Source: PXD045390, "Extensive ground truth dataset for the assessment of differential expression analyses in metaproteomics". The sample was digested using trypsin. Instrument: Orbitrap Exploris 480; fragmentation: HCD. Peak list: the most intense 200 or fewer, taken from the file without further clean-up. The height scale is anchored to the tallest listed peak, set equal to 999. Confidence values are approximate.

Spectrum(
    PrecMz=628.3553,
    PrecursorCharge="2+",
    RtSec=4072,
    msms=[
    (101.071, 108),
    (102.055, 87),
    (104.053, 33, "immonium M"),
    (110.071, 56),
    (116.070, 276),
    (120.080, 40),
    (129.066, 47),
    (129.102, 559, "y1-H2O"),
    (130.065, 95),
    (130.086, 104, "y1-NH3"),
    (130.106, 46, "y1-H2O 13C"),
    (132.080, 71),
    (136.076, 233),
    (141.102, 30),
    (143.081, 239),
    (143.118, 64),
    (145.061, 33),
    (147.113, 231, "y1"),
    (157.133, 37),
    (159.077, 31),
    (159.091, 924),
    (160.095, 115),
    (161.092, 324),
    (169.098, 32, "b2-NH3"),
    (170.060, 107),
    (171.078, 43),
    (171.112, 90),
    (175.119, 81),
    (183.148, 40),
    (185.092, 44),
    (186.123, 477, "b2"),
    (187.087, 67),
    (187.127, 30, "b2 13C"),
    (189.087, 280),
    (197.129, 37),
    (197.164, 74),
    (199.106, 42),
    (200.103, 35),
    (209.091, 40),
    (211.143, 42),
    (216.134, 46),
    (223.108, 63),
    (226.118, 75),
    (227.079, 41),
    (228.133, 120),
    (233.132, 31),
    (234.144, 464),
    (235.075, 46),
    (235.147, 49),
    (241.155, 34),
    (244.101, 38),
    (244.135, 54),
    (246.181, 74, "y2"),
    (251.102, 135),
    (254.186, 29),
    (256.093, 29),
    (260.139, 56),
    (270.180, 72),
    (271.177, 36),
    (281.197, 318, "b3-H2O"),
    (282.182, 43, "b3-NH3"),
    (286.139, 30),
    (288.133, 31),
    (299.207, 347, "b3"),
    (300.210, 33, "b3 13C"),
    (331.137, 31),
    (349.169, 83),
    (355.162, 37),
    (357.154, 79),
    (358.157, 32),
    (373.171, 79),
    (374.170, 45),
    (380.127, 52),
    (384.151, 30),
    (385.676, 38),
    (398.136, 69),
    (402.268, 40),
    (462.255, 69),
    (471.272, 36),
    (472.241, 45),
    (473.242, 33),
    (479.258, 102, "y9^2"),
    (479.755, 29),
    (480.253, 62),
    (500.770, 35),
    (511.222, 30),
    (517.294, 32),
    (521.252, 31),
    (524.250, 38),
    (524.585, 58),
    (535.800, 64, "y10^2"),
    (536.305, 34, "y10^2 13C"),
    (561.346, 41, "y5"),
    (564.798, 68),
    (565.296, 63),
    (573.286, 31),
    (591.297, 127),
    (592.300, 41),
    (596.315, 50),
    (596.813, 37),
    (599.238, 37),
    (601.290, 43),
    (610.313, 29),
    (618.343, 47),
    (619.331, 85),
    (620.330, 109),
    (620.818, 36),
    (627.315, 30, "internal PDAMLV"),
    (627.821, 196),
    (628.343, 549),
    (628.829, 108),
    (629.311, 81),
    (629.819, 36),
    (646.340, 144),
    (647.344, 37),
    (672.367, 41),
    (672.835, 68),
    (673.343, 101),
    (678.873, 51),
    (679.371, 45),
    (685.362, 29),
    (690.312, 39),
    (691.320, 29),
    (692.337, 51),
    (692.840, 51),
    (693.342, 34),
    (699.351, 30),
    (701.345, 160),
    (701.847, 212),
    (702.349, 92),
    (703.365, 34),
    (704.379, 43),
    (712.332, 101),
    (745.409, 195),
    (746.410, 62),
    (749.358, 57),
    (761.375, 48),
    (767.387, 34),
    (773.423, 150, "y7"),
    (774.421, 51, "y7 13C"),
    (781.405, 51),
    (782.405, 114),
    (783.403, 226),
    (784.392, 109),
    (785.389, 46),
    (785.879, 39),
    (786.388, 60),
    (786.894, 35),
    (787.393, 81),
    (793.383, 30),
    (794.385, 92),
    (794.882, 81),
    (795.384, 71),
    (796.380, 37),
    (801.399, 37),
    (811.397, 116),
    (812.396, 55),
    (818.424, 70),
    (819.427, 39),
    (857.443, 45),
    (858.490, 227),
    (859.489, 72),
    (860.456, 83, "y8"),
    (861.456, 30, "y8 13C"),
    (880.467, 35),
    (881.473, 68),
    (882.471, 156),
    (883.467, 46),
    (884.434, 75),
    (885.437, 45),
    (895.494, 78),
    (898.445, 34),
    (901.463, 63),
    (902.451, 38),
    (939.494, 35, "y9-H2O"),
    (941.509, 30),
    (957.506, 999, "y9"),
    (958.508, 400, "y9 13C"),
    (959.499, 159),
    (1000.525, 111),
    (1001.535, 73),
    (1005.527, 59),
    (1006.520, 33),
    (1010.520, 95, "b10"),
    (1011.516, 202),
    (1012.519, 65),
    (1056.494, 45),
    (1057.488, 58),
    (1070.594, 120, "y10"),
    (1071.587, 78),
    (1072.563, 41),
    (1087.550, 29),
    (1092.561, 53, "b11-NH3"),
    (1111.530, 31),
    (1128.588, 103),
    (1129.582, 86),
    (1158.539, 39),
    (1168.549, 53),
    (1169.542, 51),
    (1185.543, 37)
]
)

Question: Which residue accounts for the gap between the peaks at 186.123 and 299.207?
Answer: Subtraction gives 113.084, which matches the residue mass of leucine or isoleucine (L/I) (113.084).

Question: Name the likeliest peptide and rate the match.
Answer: GKLPSPDAMLVK [0.99]
Probable co-eluting peptide: AVGAPIEVAGM[Oxidation]AR, 2+, precursor 629.34. Ions: 171.11: b2 | 175.12: y1 | 228.13: b3 | 521.25: y5 | 749.36: y7 | 959.50: y9 | 1087.55: y11